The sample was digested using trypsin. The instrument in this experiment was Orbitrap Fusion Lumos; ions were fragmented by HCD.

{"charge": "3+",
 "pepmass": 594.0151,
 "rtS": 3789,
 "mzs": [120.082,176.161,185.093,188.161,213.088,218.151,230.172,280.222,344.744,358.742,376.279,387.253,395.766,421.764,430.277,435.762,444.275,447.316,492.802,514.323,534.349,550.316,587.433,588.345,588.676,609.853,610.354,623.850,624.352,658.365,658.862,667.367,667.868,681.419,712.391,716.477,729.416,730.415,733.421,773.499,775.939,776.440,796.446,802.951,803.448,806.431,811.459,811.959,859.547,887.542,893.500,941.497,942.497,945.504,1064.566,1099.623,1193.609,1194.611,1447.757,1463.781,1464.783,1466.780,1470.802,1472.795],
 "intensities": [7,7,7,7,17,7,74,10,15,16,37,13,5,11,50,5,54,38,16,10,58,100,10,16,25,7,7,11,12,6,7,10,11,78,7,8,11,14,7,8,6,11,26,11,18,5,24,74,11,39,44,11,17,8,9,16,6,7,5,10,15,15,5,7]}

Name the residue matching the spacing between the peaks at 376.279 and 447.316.
A difference of 71.037 is observed; it matches alanine (A), residue mass 71.037.

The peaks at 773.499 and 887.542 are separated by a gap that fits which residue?
gap=114.043; residue=asparagine (N); residue mass=114.043

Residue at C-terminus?
K, that is, lysine.

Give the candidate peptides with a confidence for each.
[+229.1629]-K[+229.1629]EGNPDFSAK[+229.1629] - 0.99

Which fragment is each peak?
120.082 = immonium F, 185.093 = internal-PD-CO, 213.088 = internal-PD, 230.172 = whole tag, 358.742 = b(2)^2, 376.279 = y(1), 387.253 = b(3)^2, 435.762 = b(4)-NH3^2, 444.275 = b(4)^2, 447.316 = y(2), 492.802 = b(5)^2, 534.349 = y(3), 550.316 = b(6)^2, 587.433 = b(1), 588.345 = p-NH3^3, 588.676 = p-NH3^3 13C, 623.850 = b(7)^2, 624.352 = b(7)^2 13C, 658.365 = b(8)-H2O^2, 658.862 = b(8)-H2O^2 13C, 667.367 = b(8)^2, 667.868 = b(8)^2 13C, 681.419 = y(4), 716.477 = b(2), 773.499 = b(3), 796.446 = y(5), 859.547 = a(4), 887.542 = b(4), 893.500 = y(6), 1064.566 = y(8), 1099.623 = b(6), 1193.609 = y(9), 1194.611 = y(9) 13C

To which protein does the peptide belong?
Iron-sulfur cluster carrier protein (Dhaf_1985, B8FRB0), residues 20 to 29.

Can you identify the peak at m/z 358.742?
It is b(2)^2 at m/z 358.742: the first 2 residues (KE), charge 2+.

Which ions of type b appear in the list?
b1, b2, b3, b4, b5, b6, b7 and b8.

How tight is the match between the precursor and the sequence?
The error is +5.6 ppm, given a calculated m/z of 594.0118.